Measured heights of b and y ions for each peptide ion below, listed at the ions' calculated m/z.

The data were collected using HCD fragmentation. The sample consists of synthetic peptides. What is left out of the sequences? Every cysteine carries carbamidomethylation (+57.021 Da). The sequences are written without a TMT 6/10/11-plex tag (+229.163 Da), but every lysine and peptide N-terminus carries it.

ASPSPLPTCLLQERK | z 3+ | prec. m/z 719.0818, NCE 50
266.692 ... 0.040 "y2++"
301.207 ... 0.900 "b1"
331.213 ... 0.010 "y3++"
376.276 ... 0.470 "y1"
388.239 ... 1.000 "b2"
485.292 ... 0.050 "b3"
532.377 ... 0.100 "y2"
572.324 ... 0.960 "b4"
588.342 ... 0.010 "y7++"
638.866 ... 0.010 "y8++"
661.419 ... 0.030 "y3"
669.377 ... 0.030 "b5"
687.392 ... 0.070 "y9++"
782.461 ... 0.260 "b6"
789.478 ... 0.040 "y4"
902.562 ... 0.050 "y5"
980.561 ... 0.010 "b8"
1015.646 ... 0.040 "y6"
1140.592 ... 0.020 "b9"
1175.677 ... 0.040 "y7"
1276.724 ... 0.030 "y8"
1373.777 ... 0.130 "y9"
1486.861 ... 0.020 "y10"
1583.914 ... 0.020 "y11"

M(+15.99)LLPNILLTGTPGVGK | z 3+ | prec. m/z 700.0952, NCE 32
343.724 ... 0.360 "y5++"
376.276 ... 0.190 "y1"
394.247 ... 0.030 "y6++"
433.297 ... 0.330 "y2"
532.366 ... 0.080 "y3"
589.387 ... 0.170 "y4"
603.374 ... 0.260 "b3"
686.440 ... 1.000 "y5"
699.930 ... 0.600 "y12++"
787.488 ... 0.090 "y6"
814.469 ... 0.350 "b5"
844.509 ... 0.210 "y7"
927.553 ... 0.440 "b6"
945.557 ... 0.120 "y8"
1040.638 ... 0.210 "b7"
1058.641 ... 0.050 "y9"
1153.722 ... 0.080 "b8"
1254.769 ... 0.030 "b9"
1412.839 ... 0.050 "b11"

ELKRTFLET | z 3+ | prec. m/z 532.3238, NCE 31
120.066 ... 1.000 "y1"
249.108 ... 0.154 "y2"
359.213 ... 0.462 "b1"
415.281 ... 0.462 "b3++"
543.855 ... 0.077 "b5++"
562.337 ... 0.154 "y7++"
617.390 ... 0.308 "b6++"
618.879 ... 0.923 "y8++"
673.932 ... 0.769 "b7++"
738.453 ... 0.846 "b8++"

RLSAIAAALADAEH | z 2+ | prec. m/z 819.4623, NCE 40
156.077 ... 1.000 "y1"
285.119 ... 0.080 "y2"
356.156 ... 0.070 "y3"
386.271 ... 0.080 "b1"
456.795 ... 0.280 "b7++"
471.183 ... 0.040 "y4"
492.314 ... 0.380 "b8++"
499.355 ... 0.010 "b2"
542.221 ... 0.030 "y5"
548.856 ... 0.100 "b9++"
584.374 ... 0.040 "b10++"
641.888 ... 0.210 "b11++"
657.424 ... 0.030 "b4"
677.406 ... 0.010 "b12++"
770.509 ... 0.040 "b5"
841.546 ... 0.060 "b6"
912.583 ... 0.070 "b7"
983.620 ... 0.130 "b8"
1096.704 ... 0.040 "b9"
1167.741 ... 0.020 "b10"
1282.768 ... 0.230 "b11"
1353.805 ... 0.020 "b12"
1482.848 ... 0.020 "b13"

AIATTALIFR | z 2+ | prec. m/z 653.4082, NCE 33
175.119 ... 0.820 "y1"
301.207 ... 1.000 "b1"
322.187 ... 0.110 "y2"
414.291 ... 0.620 "b2"
435.271 ... 0.040 "y3"
485.328 ... 0.300 "b3"
548.355 ... 0.050 "y4"
586.376 ... 0.120 "b4"
619.393 ... 0.090 "y5"
687.424 ... 0.170 "b5"
720.440 ... 0.100 "y6"
758.461 ... 0.630 "b6"
821.488 ... 0.240 "y7"
871.545 ... 0.830 "b7"
892.525 ... 0.530 "y8"
984.629 ... 0.400 "b8"
1005.609 ... 0.470 "y9"
1131.698 ... 0.100 "b9"

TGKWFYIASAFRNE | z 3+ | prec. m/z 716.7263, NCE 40
148.060 ... 0.050 "y1"
262.103 ... 0.120 "y2"
283.140 ... 0.030 "y4++"
331.218 ... 0.220 "b1"
373.252 ... 0.250 "b3++"
388.239 ... 0.090 "b2"
418.204 ... 0.090 "y3"
466.292 ... 0.440 "b4++"
539.826 ... 0.960 "b5++"
565.273 ... 0.080 "y4"
621.358 ... 1.000 "b6++"
636.310 ... 0.080 "y5"
677.900 ... 0.450 "b7++"
713.418 ... 0.370 "b8++"
723.342 ... 0.240 "y6"
745.497 ... 0.050 "b3"
756.934 ... 0.280 "b9++"
792.453 ... 0.080 "b10++"
794.379 ... 0.450 "y7"
865.987 ... 0.030 "b11++"
907.463 ... 0.250 "y8"
909.480 ... 0.120 "y13++"
1070.526 ... 0.260 "y9"
1078.645 ... 0.030 "b5"
1217.595 ... 0.130 "y10"
1241.708 ... 0.020 "b6"
1403.674 ... 0.080 "y11"

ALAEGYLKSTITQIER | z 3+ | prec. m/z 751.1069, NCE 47
175.119 ... 0.830 "y1"
301.207 ... 1.000 "b1"
304.162 ... 0.110 "y2"
414.291 ... 0.560 "b2"
417.246 ... 0.060 "y3"
485.328 ... 0.420 "b3"
545.304 ... 0.070 "y4"
614.371 ... 0.260 "b4"
646.352 ... 0.110 "y5"
652.903 ... 0.140 "b8++"
671.393 ... 0.400 "b5"
696.419 ... 0.090 "b9++"
709.432 ... 0.030 "y10++"
746.942 ... 0.080 "b10++"
759.436 ... 0.050 "y6"
803.484 ... 0.030 "b11++"
819.475 ... 0.020 "y12++"
834.456 ... 0.220 "b6"
860.484 ... 0.060 "y7"
919.515 ... 0.030 "y14++"
947.516 ... 0.190 "y8"

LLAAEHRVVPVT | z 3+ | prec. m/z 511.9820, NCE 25
120.066 ... 0.230 "y1"
316.187 ... 0.150 "y3"
404.245 ... 0.010 "y7++"
510.811 ... 0.030 "b7++"
527.375 ... 0.020 "b3"
560.345 ... 0.080 "b8++"
598.413 ... 0.020 "b4"
609.880 ... 1.000 "b9++"
658.406 ... 0.050 "b10++"
707.940 ... 0.740 "b11++"
727.455 ... 0.030 "b5"
807.484 ... 0.010 "y7"

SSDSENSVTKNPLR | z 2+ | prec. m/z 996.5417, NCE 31
175.119 ... 0.320 "y1"
288.203 ... 0.020 "y2"
317.202 ... 0.190 "b1"
385.256 ... 0.260 "y3"
404.234 ... 0.080 "b2"
499.299 ... 0.170 "y4"
519.261 ... 1.000 "b3"
606.293 ... 0.080 "b4"
629.377 ... 0.100 "y9++"
735.336 ... 0.220 "b5"
737.415 ... 0.780 "y11++"
747.396 ... 0.030 "b10++"
794.928 ... 0.040 "y12++"
804.417 ... 0.100 "b11++"
838.444 ... 0.080 "y13++"
849.379 ... 0.100 "b6"
856.557 ... 0.060 "y5"
909.486 ... 0.160 "b13++"
936.411 ... 0.090 "b7"
957.604 ... 0.170 "y6"
1035.479 ... 0.130 "b8"
1056.673 ... 0.060 "y7"
1136.527 ... 0.080 "b9"
1143.705 ... 0.120 "y8"
1257.748 ... 0.200 "y9"
1386.790 ... 0.070 "y10"
1473.822 ... 0.510 "y11"
1493.785 ... 0.060 "b10"
1588.849 ... 0.040 "y12"
1607.828 ... 0.060 "b11"
1675.881 ... 0.040 "y13"
1817.964 ... 0.090 "b13"

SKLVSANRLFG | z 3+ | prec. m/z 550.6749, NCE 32
223.108 ... 0.283 "y2"
317.202 ... 0.076 "b1"
337.734 ... 0.321 "b2++"
394.276 ... 0.547 "b3++"
443.810 ... 1.000 "b4++"
487.326 ... 0.396 "b5++"
522.845 ... 0.377 "b6++"
579.866 ... 0.302 "b7++"
606.336 ... 0.057 "y5"
667.411 ... 0.264 "y10++"
677.373 ... 0.151 "y6"
764.405 ... 0.830 "y7"
863.473 ... 0.340 "y8"
976.557 ... 0.189 "y9"

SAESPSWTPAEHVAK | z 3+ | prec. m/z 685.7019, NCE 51
317.202 ... 0.380 "b1"
342.224 ... 0.030 "y4++"
376.276 ... 0.380 "y1"
388.239 ... 0.420 "b2"
447.313 ... 0.810 "y2"
517.282 ... 1.000 "b3"
546.381 ... 0.350 "y3"
604.314 ... 0.800 "b4"
701.367 ... 0.060 "b5"
788.399 ... 0.270 "b6"
812.483 ... 0.010 "y5"
883.520 ... 0.010 "y6"
974.478 ... 0.020 "b7"
1075.526 ... 0.010 "b8"